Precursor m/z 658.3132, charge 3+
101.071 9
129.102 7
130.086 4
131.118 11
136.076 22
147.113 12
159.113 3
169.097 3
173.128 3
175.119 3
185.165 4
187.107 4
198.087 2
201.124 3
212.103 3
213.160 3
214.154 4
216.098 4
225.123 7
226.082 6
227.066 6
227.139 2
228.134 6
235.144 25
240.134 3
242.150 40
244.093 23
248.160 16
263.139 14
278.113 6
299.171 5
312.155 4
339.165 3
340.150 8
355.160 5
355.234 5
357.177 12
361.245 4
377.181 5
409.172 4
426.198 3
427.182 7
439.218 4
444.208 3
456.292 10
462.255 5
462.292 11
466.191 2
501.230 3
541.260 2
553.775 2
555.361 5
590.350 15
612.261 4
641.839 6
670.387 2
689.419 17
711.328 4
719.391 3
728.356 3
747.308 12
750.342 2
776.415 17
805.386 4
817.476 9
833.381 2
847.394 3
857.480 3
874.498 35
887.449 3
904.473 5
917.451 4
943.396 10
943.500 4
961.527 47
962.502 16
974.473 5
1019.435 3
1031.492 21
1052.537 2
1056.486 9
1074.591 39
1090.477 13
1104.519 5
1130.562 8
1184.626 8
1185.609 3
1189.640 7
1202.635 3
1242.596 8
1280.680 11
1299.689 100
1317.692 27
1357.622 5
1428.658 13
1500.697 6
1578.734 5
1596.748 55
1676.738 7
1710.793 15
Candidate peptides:
- VYNPAADSVIGHTENEEK	99%
Mods: none
Theoretical neutral mass: 1971.9174 Da
Mass error: +0.2 ppm
Share of listed intensity explained: 22%
Neutral mass: 1971.918 Da
Order not fixed by the main ion series: V1-Y2, P4-A5, S8-V9, I10-E17
Identified fragments: y1-H2O at 129.102, y1-NH3 at 130.086, Imm-Y at 136.076, y1 at 147.113, a2 at 235.144, internal PAA at 240.134, b2 at 263.139, internal PAAD at 355.160, b3 at 377.181, y4-H2O at 501.230, internal PAADSV at 541.260, y16-NH3++ at 847.394, y9 at 1056.486, y11 at 1242.596, y12 at 1357.622, y13 at 1428.658, y15-H2O at 1578.734, y15 at 1596.748, y16 at 1710.793

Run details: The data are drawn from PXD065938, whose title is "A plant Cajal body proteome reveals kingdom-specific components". Taxonomy: Nicotiana benthamiana. Conditions of this sample: material: leaf nuclear fractions and isolated Cajal bodies; extract: fluorescence-activated sorted nuclei and particles, crosslink reversed; method: label-free, Orbitrap Exploris 480, top20 HCD; pooled peak list. Digestion: trypsin. The peak lists were processed by MaxQuant, which moves fragments of known charge to their 1+ m/z.